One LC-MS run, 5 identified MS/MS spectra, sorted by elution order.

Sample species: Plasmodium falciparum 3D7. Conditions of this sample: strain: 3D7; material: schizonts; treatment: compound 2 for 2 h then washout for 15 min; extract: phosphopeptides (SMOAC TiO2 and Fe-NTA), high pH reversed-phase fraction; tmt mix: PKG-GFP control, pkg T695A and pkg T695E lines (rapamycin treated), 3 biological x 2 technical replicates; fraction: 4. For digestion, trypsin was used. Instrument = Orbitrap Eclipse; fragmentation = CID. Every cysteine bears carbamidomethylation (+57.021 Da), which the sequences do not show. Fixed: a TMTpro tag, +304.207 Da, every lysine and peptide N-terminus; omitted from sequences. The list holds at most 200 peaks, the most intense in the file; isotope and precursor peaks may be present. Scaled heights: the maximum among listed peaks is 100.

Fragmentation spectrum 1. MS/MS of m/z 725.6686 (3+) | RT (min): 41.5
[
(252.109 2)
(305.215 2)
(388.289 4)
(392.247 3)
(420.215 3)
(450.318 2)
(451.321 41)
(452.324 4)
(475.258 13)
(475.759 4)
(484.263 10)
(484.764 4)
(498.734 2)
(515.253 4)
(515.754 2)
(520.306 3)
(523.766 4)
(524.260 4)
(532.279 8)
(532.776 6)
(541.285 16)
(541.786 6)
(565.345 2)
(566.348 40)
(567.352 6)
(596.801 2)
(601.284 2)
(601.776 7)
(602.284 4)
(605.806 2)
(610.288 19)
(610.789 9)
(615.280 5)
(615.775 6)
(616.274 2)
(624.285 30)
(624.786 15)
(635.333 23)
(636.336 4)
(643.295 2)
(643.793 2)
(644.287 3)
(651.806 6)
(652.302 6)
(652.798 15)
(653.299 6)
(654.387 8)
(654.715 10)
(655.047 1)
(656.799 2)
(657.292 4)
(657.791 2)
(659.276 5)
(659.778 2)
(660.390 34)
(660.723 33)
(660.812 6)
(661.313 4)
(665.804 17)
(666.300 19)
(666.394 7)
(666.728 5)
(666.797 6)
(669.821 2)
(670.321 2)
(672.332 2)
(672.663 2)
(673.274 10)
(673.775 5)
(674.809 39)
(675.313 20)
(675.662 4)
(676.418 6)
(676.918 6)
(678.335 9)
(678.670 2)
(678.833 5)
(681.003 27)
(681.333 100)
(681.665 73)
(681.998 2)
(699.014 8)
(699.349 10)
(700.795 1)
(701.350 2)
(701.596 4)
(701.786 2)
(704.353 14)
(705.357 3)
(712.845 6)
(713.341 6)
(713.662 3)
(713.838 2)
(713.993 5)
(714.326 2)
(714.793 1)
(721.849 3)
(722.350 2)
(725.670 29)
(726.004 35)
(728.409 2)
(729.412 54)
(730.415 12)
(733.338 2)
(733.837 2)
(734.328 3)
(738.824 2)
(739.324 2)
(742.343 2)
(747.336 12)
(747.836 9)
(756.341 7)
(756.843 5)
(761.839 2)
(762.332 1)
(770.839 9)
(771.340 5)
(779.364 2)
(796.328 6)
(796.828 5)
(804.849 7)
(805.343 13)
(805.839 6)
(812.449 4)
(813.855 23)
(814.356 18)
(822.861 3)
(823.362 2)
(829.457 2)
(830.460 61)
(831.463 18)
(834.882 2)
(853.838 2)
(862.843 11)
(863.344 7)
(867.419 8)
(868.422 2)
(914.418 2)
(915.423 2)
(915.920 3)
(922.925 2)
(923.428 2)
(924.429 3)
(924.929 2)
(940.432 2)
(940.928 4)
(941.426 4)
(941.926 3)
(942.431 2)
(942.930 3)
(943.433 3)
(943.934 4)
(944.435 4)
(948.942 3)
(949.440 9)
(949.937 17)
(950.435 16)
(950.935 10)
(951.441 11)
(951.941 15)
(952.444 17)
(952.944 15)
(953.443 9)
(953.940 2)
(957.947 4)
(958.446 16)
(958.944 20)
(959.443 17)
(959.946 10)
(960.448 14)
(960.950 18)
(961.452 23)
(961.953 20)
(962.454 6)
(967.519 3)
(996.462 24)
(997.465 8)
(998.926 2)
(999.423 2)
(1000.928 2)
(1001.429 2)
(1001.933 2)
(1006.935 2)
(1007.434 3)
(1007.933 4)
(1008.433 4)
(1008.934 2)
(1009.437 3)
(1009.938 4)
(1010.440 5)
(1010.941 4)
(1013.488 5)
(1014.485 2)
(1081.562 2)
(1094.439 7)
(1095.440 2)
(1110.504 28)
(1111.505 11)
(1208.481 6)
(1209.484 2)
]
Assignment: SQDS(ph)YENHTYDK (high, 99%)
Modified residues: phosphorylation on S4
Order not shown by the fragments: S4-Y5
Identified fragments:
| m/z | ion |
|---|---|
| 451.321 | y1 |
| 566.348 | y2 |
| 729.412 | y3 |
| 830.460 | y4 |
| 967.519 | y5 |
| 484.263 | y5^2 |
| 1081.562 | y6 |
| 541.285 | y6^2 |
| 605.806 | y7^2 |
| 770.839 | y9^2 |
| 392.247 | b1 |
| 520.306 | b2 |
| 635.333 | b3 |
| 1094.439 | b6 |
| 1208.481 | b7 |
| 673.274 | b8^2 |
| 862.843 | b11^2 |
| 812.449 | y4-H2O |
| 475.258 | y5-H2O^2 |
| 532.279 | y6-H2O^2 |
| 596.801 | y7-H2O^2 |
| 678.335 | y8-H2O^2 |
| 721.849 | y9-H3PO4^2 |
| 761.839 | y9-H2O^2 |
| 762.332 | y9-NH3^2 |
| 779.364 | y10-H3PO4^2 |
| 704.353 | b4-H3PO4 |
| 867.419 | b5-H3PO4 |
| 996.462 | b6-H3PO4 |
| 1110.504 | b7-H3PO4 |
| 624.285 | b8-H3PO4^2 |
| 674.809 | b9-H3PO4^2 |
| 714.793 | b9-H2O^2 |
| 756.341 | b10-H3PO4^2 |
| 796.328 | b10-H2O^2 |
| 813.855 | b11-H3PO4^2 |
| 853.838 | b11-H2O^2 |
| 725.670 | precursor^3 |
| 252.109 | internal NH |
| 305.215 | tag ion |
| 452.324 | y1 M+1 |
| 475.759 | y5-H2O^2 M+1 |
| 484.764 | y5^2 M+1 |
| 532.776 | y6-H2O^2 M+1 |
| 541.786 | y6^2 M+1 |
| 567.352 | y2 M+1 |
| 624.786 | b8-H3PO4^2 M+1 |
| 636.336 | b3 M+1 |
| 673.775 | b8^2 M+1 |
| 675.313 | b9-H3PO4^2 M+1 |
| 678.833 | y8-H2O^2 M+1 |
| 705.357 | b4-H3PO4 M+1 |
| 722.350 | y9-H3PO4^2 M+1 |
| 726.004 | precursor^3 M+1 |
| 730.415 | y3 M+1 |
| 756.843 | b10-H3PO4^2 M+1 |
| 771.340 | y9^2 M+1 |
| 796.828 | b10-H2O^2 M+1 |
| 814.356 | b11-H3PO4^2 M+1 |
| 831.463 | y4 M+1 |
| 863.344 | b11^2 M+1 |
| 868.422 | b5-H3PO4 M+1 |
| 997.465 | b6-H3PO4 M+1 |
| 1095.440 | b6 M+1 |
| 1111.505 | b7-H3PO4 M+1 |
| 1209.484 | b7 M+1 |

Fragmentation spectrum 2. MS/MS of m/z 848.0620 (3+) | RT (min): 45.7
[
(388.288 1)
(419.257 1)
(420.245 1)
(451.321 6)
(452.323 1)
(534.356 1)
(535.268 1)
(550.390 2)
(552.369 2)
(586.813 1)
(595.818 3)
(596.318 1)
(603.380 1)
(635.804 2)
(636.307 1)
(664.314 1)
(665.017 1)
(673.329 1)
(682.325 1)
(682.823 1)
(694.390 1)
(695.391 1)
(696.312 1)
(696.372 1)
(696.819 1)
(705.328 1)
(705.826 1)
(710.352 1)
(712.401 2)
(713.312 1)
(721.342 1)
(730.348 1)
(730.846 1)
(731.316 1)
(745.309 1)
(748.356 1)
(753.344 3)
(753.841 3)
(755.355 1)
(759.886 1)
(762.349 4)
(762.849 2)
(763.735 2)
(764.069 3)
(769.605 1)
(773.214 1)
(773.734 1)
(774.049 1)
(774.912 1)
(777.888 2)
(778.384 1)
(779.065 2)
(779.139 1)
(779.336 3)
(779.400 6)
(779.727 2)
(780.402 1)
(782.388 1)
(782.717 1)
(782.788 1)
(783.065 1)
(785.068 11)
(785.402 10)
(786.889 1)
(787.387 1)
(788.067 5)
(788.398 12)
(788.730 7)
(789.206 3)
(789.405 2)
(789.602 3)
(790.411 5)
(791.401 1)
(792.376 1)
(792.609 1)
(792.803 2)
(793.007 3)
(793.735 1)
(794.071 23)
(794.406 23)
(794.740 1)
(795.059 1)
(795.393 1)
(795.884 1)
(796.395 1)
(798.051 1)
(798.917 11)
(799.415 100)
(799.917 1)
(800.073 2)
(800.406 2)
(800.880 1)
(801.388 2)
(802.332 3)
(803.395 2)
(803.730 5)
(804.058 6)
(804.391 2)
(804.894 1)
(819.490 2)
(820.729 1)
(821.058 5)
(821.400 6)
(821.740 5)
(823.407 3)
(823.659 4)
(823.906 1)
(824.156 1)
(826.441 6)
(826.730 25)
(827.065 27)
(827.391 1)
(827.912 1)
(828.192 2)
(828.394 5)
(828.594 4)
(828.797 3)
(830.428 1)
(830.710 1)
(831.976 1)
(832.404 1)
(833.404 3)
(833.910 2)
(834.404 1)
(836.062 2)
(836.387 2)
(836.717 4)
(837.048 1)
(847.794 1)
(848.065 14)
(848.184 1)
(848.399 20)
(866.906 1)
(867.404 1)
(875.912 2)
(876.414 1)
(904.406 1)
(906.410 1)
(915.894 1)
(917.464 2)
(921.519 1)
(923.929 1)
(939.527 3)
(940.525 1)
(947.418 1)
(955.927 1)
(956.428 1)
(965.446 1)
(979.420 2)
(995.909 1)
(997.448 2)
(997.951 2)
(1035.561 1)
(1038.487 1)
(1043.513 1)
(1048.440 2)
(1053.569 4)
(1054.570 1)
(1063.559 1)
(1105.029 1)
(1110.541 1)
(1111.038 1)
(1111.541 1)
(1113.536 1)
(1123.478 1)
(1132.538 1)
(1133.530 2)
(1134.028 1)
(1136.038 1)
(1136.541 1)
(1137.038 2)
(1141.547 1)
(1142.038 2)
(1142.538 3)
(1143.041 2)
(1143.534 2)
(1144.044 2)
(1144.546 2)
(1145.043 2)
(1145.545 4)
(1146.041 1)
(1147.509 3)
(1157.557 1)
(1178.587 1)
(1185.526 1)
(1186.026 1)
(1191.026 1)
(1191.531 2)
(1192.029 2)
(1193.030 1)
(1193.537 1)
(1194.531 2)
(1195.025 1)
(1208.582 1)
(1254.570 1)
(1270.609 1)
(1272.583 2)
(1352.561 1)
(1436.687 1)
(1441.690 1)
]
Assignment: NYNT(ph)M(ox)VNDHNINCTK (fairly high, 90%)
Modified residues: phosphorylation on T4 and oxidation on M5
Order not shown by the fragments: Y2-N3, N7-D8
Identified fragments:
| m/z | ion |
|---|---|
| 451.321 | y1 |
| 552.369 | y2 |
| 712.401 | y3 |
| 826.441 | y4 |
| 939.527 | y5 |
| 1053.569 | y6 |
| 595.818 | y7^2 |
| 710.352 | y9^2 |
| 759.886 | y10^2 |
| 833.404 | y11^2 |
| 419.257 | b1 |
| 696.372 | b3 |
| 1123.478 | b6 |
| 1352.561 | b8 |
| 745.309 | b9^2 |
| 802.332 | b10^2 |
| 915.894 | b12^2 |
| 995.909 | b13^2 |
| 534.356 | y2-H2O |
| 694.390 | y3-H2O |
| 921.519 | y5-H2O |
| 1035.561 | y6-H2O |
| 586.813 | y7-H2O^2 |
| 779.400 | b4-H3PO4 |
| 1254.570 | b8-H3PO4 |
| 753.344 | b10-H3PO4^2 |
| 866.906 | b12-H3PO4^2 |
| 997.448 | b14-H3PO4^2 |
| 826.730 | precursor-CH4SO^3 |
| 848.065 | precursor^3 |
| 452.323 | y1 M+1 |
| 596.318 | y7^2 M+1 |
| 753.841 | b10-H3PO4^2 M+1 |
| 780.402 | b4-H3PO4 M+1 |
| 827.065 | precursor-CH4SO^3 M+1 |
| 833.910 | y11^2 M+1 |
| 834.404 | y11^2 M+2 |
| 848.399 | precursor^3 M+1 |
| 867.404 | b12-H3PO4^2 M+1 |
| 940.525 | y5 M+1 |
| 997.951 | b14-H3PO4^2 M+1 |
| 1054.570 | y6 M+1 |

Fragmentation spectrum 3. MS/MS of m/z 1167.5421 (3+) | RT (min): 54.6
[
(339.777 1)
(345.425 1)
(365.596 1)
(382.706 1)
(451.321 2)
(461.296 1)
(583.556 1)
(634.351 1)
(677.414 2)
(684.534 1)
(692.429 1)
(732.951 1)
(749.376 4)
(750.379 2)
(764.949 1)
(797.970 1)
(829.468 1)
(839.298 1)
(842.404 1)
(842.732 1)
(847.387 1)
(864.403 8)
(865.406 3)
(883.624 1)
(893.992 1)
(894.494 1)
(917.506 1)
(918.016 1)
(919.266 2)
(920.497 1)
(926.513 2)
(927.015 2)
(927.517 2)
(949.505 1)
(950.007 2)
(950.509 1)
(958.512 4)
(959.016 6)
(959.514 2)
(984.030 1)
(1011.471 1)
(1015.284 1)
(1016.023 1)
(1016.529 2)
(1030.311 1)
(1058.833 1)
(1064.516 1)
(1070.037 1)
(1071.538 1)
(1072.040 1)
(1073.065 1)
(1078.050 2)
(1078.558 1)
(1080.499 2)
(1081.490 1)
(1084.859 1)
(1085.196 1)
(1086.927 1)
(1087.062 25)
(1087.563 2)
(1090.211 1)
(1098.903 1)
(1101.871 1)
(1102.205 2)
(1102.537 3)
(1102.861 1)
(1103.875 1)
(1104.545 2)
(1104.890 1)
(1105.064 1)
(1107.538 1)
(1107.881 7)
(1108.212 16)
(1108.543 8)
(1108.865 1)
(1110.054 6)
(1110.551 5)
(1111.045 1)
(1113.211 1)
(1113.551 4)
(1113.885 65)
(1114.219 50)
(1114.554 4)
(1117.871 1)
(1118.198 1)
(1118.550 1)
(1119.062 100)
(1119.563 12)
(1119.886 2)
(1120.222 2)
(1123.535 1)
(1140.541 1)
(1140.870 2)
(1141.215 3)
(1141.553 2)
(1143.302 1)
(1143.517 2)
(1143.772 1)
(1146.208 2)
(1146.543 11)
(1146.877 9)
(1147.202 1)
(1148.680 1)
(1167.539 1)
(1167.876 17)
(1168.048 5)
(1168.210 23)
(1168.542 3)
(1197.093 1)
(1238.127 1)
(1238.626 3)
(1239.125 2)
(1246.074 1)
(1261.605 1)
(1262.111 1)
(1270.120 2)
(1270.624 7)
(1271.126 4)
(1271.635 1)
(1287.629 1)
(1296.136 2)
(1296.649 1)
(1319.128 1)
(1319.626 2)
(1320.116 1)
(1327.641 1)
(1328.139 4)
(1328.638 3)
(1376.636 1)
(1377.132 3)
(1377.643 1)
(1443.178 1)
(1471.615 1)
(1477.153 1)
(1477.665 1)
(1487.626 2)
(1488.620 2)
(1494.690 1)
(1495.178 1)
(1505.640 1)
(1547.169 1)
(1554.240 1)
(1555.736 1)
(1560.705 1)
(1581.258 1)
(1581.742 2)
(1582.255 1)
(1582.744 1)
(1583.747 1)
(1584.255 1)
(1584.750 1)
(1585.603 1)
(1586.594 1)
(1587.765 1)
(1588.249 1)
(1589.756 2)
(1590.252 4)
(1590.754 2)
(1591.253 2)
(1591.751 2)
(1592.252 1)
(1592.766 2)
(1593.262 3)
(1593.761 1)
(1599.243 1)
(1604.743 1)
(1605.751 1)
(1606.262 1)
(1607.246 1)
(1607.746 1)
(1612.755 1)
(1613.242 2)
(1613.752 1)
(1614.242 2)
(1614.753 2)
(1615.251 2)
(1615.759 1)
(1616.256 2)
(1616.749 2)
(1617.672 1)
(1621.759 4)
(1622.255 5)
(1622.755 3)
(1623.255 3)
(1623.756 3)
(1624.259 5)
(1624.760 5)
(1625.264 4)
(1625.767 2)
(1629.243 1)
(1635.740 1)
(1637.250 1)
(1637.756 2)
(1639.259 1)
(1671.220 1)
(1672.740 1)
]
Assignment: SQNDDFS(ph)YEDEEEM(ox)NRNNKK (fairly high, 90%)
Modified residues: phosphorylation on S7 and oxidation on M14
Order not shown by the fragments: S1-N3, S7-E9, M14-N18
Identified fragments:
| m/z | ion |
|---|---|
| 451.321 | y1 |
| 883.624 | y2 |
| 764.949 | y7^2 |
| 829.468 | y8^2 |
| 893.992 | y9^2 |
| 958.512 | y10^2 |
| 1016.023 | y11^2 |
| 1376.636 | y16^2 |
| 634.351 | b3 |
| 749.376 | b4 |
| 864.403 | b5 |
| 1011.471 | b6 |
| 1585.603 | b10 |
| 732.951 | y7-CH4SO^2 |
| 926.513 | y10-CH4SO^2 |
| 949.505 | y10-H2O^2 |
| 950.007 | y10-NH3^2 |
| 984.030 | y11-CH4SO^2 |
| 1071.538 | y12-H2O^2 |
| 1072.040 | y12-NH3^2 |
| 1270.120 | y15-H3PO4^2 |
| 1327.641 | y16-H3PO4^2 |
| 1080.499 | b7-H3PO4 |
| 1487.626 | b10-H3PO4 |
| 1146.208 | precursor-CH4SO^3 |
| 1167.539 | precursor^3 |
| 750.379 | b4 M+1 |
| 865.406 | b5 M+1 |
| 894.494 | y9^2 M+1 |
| 927.015 | y10-CH4SO^2 M+1 |
| 927.517 | y10-CH4SO^2 M+2 |
| 950.509 | y10-NH3^2 M+1 |
| 959.016 | y10^2 M+1 |
| 959.514 | y10^2 M+2 |
| 1016.529 | y11^2 M+1 |
| 1270.624 | y15-H3PO4^2 M+1 |
| 1271.126 | y15-H3PO4^2 M+2 |
| 1271.635 | y15-H3PO4^2 M+3 |
| 1488.620 | b10-H3PO4 M+1 |
| 1586.594 | b10 M+1 |

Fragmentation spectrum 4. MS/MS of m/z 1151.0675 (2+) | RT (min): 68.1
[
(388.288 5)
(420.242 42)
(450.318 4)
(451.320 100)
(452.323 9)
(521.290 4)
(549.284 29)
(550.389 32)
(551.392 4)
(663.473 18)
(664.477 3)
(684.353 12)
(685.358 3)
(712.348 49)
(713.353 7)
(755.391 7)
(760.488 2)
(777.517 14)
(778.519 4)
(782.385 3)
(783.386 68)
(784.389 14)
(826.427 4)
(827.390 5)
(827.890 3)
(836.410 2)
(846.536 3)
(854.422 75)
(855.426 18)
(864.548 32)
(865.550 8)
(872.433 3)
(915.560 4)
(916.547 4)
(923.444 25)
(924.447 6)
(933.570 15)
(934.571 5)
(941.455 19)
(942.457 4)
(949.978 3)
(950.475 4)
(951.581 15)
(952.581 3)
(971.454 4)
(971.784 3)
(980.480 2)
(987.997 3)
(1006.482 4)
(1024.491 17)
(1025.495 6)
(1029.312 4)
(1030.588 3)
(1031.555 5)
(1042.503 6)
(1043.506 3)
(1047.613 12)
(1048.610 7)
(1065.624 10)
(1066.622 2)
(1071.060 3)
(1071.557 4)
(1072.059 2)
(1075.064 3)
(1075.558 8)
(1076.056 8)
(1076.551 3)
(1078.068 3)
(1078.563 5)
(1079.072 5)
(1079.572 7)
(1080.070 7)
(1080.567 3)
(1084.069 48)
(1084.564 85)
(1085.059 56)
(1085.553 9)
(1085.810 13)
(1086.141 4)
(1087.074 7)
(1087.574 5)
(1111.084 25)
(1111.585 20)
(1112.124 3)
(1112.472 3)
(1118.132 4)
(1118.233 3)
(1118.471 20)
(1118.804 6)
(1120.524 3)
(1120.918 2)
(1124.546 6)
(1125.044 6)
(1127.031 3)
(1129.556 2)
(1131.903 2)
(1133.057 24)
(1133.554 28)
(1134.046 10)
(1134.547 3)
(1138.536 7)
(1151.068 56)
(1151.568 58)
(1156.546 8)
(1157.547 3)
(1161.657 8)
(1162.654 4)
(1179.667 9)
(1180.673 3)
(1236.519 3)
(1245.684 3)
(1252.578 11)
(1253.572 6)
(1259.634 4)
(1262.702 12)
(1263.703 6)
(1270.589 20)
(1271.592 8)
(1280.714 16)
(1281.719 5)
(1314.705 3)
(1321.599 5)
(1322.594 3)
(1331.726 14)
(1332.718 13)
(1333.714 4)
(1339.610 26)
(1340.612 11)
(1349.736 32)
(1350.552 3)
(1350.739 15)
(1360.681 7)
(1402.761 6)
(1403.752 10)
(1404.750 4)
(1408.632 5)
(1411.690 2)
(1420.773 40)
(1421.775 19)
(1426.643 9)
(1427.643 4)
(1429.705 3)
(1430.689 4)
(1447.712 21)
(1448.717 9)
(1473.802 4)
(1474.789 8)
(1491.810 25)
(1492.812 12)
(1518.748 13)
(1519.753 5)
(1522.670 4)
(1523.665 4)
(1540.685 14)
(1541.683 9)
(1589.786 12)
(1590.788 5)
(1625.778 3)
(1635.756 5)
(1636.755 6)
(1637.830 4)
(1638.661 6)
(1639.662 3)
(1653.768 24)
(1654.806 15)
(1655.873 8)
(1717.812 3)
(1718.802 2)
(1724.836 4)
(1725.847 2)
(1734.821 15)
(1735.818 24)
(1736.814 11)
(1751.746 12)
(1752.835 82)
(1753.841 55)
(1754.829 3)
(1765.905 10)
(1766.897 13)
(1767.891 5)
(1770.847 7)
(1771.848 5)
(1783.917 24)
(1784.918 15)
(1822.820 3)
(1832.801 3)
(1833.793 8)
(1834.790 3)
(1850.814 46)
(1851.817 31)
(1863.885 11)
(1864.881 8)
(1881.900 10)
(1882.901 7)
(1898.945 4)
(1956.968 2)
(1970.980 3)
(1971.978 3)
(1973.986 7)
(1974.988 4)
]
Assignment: DEYAASTNNS(ph)SNLVK (fairly high, 95%)
Modified residues: phosphorylation on S10
Order not shown by the fragments: none
Identified fragments:
| m/z | ion |
|---|---|
| 451.320 | y1 |
| 550.389 | y2 |
| 663.473 | y3 |
| 777.517 | y4 |
| 864.548 | y5 |
| 1031.555 | y6 |
| 1259.634 | y8 |
| 1360.681 | y9 |
| 1447.712 | y10 |
| 1518.748 | y11 |
| 1589.786 | y12 |
| 1881.900 | y14 |
| 420.242 | b1 |
| 549.284 | b2 |
| 712.348 | b3 |
| 783.386 | b4 |
| 854.422 | b5 |
| 941.455 | b6 |
| 1042.503 | b7 |
| 1156.546 | b8 |
| 1270.589 | b9 |
| 1638.661 | b12 |
| 1751.746 | b13 |
| 1850.814 | b14 |
| 760.488 | y4-NH3 |
| 846.536 | y5-H2O |
| 933.570 | y6-H3PO4 |
| 1047.613 | y7-H3PO4 |
| 1161.657 | y8-H3PO4 |
| 1262.702 | y9-H3PO4 |
| 1349.736 | y10-H3PO4 |
| 1429.705 | y10-H2O |
| 1430.689 | y10-NH3 |
| 1420.773 | y11-H3PO4 |
| 1491.810 | y12-H3PO4 |
| 1735.818 | y13-NH3 |
| 1783.917 | y14-H3PO4 |
| 1863.885 | y14-H2O |
| 836.410 | b5-H2O |
| 923.444 | b6-H2O |
| 1024.491 | b7-H2O |
| 1138.536 | b8-H2O |
| 1252.578 | b9-H2O |
| 1339.610 | b10-H3PO4 |
| 1426.643 | b11-H3PO4 |
| 1540.685 | b12-H3PO4 |
| 1653.768 | b13-H3PO4 |
| 1832.801 | b14-H2O |
| 1833.793 | b14-NH3 |
| 521.290 | a2 |
| 684.353 | a3 |
| 755.391 | a4 |
| 826.427 | a5 |
| 1822.820 | a14 |
| 1151.068 | precursor^2 |
| 452.323 | y1 M+1 |
| 551.392 | y2 M+1 |
| 664.477 | y3 M+1 |
| 685.358 | a3 M+1 |
| 713.353 | b3 M+1 |
| 778.519 | y4 M+1 |
| 784.389 | b4 M+1 |
| 855.426 | b5 M+1 |
| 865.550 | y5 M+1 |
| 924.447 | b6-H2O M+1 |
| 934.571 | y6-H3PO4 M+1 |
| 942.457 | b6 M+1 |
| 1025.495 | b7-H2O M+1 |
| 1043.506 | b7 M+1 |
| 1048.610 | y7-H3PO4 M+1 |
| 1151.568 | precursor^2 M+1 |
| 1157.547 | b8 M+1 |
| 1162.654 | y8-H3PO4 M+1 |
| 1253.572 | b9-H2O M+1 |
| 1263.703 | y9-H3PO4 M+1 |
| 1271.592 | b9 M+1 |
| 1340.612 | b10-H3PO4 M+1 |
| 1350.739 | y10-H3PO4 M+1 |
| 1421.775 | y11-H3PO4 M+1 |
| 1427.643 | b11-H3PO4 M+1 |
| 1448.717 | y10 M+1 |
| 1492.812 | y12-H3PO4 M+1 |
| 1519.753 | y11 M+1 |
| 1541.683 | b12-H3PO4 M+1 |
| 1590.788 | y12 M+1 |
| 1639.662 | b12 M+1 |
| 1736.814 | y13-NH3 M+1 |
| 1784.918 | y14-H3PO4 M+1 |
| 1834.790 | b14-NH3 M+1 |
| 1851.817 | b14 M+1 |
| 1864.881 | y14-H2O M+1 |
| 1882.901 | y14 M+1 |

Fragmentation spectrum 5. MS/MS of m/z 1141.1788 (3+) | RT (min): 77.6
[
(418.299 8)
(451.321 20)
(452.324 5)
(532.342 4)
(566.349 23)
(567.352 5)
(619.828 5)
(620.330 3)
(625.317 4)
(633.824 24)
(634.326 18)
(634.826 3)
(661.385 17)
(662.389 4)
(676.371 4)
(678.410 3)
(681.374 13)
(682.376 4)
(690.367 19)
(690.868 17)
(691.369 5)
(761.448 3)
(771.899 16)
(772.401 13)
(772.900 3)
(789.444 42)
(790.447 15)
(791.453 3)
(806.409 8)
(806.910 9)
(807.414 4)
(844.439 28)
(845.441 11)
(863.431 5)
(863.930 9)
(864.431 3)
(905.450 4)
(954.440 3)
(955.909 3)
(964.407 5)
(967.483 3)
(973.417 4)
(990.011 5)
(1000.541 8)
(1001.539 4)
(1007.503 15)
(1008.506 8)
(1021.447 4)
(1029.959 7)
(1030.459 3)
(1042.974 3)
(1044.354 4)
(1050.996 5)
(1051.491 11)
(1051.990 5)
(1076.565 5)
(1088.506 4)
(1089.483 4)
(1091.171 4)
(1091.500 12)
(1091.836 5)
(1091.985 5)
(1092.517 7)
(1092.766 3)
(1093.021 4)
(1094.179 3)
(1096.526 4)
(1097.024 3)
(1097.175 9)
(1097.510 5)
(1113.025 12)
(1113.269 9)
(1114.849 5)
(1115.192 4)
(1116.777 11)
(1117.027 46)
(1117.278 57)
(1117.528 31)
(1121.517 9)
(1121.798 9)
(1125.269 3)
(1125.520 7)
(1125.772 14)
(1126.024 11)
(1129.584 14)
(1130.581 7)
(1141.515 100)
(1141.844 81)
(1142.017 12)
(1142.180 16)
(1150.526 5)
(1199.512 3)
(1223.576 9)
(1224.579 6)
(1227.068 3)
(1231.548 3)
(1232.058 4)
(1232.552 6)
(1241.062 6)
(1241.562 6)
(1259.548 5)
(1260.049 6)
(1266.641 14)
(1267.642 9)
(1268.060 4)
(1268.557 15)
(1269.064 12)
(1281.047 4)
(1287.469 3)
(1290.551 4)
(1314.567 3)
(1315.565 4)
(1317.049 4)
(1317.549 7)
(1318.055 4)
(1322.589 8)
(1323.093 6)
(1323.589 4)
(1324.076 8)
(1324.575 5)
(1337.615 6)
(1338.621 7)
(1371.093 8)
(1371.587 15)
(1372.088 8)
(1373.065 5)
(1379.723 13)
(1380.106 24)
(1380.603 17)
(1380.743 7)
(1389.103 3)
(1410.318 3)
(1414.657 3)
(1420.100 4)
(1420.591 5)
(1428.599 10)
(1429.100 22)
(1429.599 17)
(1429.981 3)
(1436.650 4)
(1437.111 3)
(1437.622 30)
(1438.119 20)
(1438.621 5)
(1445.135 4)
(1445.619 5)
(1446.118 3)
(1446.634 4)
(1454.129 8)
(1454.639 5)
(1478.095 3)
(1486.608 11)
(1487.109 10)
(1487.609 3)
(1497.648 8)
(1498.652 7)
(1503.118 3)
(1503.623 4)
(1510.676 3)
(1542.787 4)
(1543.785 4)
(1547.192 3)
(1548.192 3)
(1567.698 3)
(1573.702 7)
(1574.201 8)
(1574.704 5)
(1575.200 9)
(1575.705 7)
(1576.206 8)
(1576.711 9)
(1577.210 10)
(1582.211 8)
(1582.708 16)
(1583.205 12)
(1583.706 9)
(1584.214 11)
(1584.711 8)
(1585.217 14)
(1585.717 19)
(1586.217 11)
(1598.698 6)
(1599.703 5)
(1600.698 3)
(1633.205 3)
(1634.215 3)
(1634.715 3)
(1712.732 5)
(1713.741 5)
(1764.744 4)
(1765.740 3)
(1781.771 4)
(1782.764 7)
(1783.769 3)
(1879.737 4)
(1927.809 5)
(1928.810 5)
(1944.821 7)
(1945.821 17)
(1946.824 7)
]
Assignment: INEQPNEHIYS(ph)NTCNDTYYDDK (high, 99%)
Modified residues: phosphorylation on S11
Order not shown by the fragments: P5-N6, D16-T17
Identified fragments:
| m/z | ion |
|---|---|
| 451.321 | y1 |
| 566.349 | y2 |
| 681.374 | y3 |
| 844.439 | y4 |
| 1007.503 | y5 |
| 1223.576 | y7 |
| 1337.615 | y8 |
| 1497.648 | y9 |
| 1598.698 | y10 |
| 1712.732 | y11 |
| 1879.737 | y12 |
| 1317.049 | y18^2 |
| 418.299 | b1 |
| 532.342 | b2 |
| 661.385 | b3 |
| 789.444 | b4 |
| 1000.541 | b6 |
| 1129.584 | b7 |
| 1266.641 | b8 |
| 633.824 | b8^2 |
| 1379.723 | b9 |
| 690.367 | b9^2 |
| 1542.787 | b10 |
| 771.899 | b10^2 |
| 1371.093 | b19^2 |
| 1428.599 | b20^2 |
| 1781.771 | y12-H3PO4 |
| 1944.821 | y13-H3PO4 |
| 1268.060 | y18-H3PO4^2 |
| 625.317 | b8-NH3^2 |
| 806.409 | b11-H3PO4^2 |
| 863.431 | b12-H3PO4^2 |
| 1050.996 | b15-H3PO4^2 |
| 1199.512 | b17-NH3^2 |
| 1281.047 | b18-NH3^2 |
| 1437.111 | b21-H3PO4^2 |
| 761.448 | a4 |
| 452.324 | y1 M+1 |
| 567.352 | y2 M+1 |
| 634.326 | b8^2 M+1 |
| 634.826 | b8^2 M+2 |
| 662.389 | b3 M+1 |
| 682.376 | y3 M+1 |
| 690.868 | b9^2 M+1 |
| 691.369 | b9^2 M+2 |
| 772.401 | b10^2 M+1 |
| 772.900 | b10^2 M+2 |
| 790.447 | b4 M+1 |
| 791.453 | b4 M+2 |
| 806.910 | b11-H3PO4^2 M+1 |
| 807.414 | b11-H3PO4^2 M+2 |
| 845.441 | y4 M+1 |
| 863.930 | b12-H3PO4^2 M+1 |
| 864.431 | b12-H3PO4^2 M+2 |
| 1001.539 | b6 M+1 |
| 1008.506 | y5 M+1 |
| 1051.491 | b15-H3PO4^2 M+1 |
| 1051.990 | b15-H3PO4^2 M+2 |
| 1130.581 | b7 M+1 |
| 1224.579 | y7 M+1 |
| 1267.642 | b8 M+1 |
| 1317.549 | y18^2 M+1 |
| 1318.055 | y18^2 M+2 |
| 1338.621 | y8 M+1 |
| 1371.587 | b19^2 M+1 |
| 1372.088 | b19^2 M+2 |
| 1429.100 | b20^2 M+1 |
| 1429.599 | b20^2 M+2 |
| 1498.652 | y9 M+1 |
| 1543.785 | b10 M+1 |
| 1599.703 | y10 M+1 |
| 1600.698 | y10 M+2 |
| 1713.741 | y11 M+1 |
| 1782.764 | y12-H3PO4 M+1 |
| 1783.769 | y12-H3PO4 M+2 |